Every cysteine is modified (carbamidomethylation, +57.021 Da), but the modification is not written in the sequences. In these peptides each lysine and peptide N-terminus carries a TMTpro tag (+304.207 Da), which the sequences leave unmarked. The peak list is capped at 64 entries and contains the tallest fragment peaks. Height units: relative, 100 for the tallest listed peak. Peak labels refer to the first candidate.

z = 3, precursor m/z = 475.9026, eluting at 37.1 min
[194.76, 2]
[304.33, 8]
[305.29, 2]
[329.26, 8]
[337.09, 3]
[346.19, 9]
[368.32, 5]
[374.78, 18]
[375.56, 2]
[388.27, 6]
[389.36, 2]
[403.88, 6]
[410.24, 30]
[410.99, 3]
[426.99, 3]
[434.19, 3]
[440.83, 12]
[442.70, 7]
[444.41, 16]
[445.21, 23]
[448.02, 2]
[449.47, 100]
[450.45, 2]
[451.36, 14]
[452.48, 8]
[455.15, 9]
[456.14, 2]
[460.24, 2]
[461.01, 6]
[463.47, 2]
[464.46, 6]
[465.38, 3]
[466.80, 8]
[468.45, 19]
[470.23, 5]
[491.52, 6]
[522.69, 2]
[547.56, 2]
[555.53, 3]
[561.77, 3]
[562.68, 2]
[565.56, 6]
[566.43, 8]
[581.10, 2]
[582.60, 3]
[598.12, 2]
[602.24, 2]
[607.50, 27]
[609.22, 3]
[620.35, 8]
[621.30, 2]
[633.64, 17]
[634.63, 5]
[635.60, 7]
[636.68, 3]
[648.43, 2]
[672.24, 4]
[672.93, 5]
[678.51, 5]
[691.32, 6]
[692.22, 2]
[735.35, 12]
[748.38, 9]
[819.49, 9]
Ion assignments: 329.26: y3, 444.41: y4, 304.33: y5(2+), 735.35: y7, 368.32: y7(2+), 403.88: y8(2+), 468.45: y9(2+), 620.35: b3, 748.38: b5, 374.78: b5(2+), 819.49: b6, 410.24: b6(2+), 621.30: b3 M+1
ID: GEEAGAYDGPR, probability 99%
Molecular formula: C54[13C]7H93N15[15N]2O22 | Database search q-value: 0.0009 | Protein match: Protein disulfide-isomerase A3 (Pdia3, P27773) | Termini: one end was not made by the enzyme | Stretches of unproven order: G1-E2, G9-R11

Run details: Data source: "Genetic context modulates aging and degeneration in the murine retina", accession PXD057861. Taxonomy: Mus musculus. Sample details: material: retina; mixed conditions: nine mouse strains at 4, 12 and 18 months, both sexes, plus pooled carrier channel. The peptides come from proteins digested with trypsin. Spectra were recorded on Orbitrap Eclipse using CID fragmentation. Fragment tolerance: 0.5 m/z.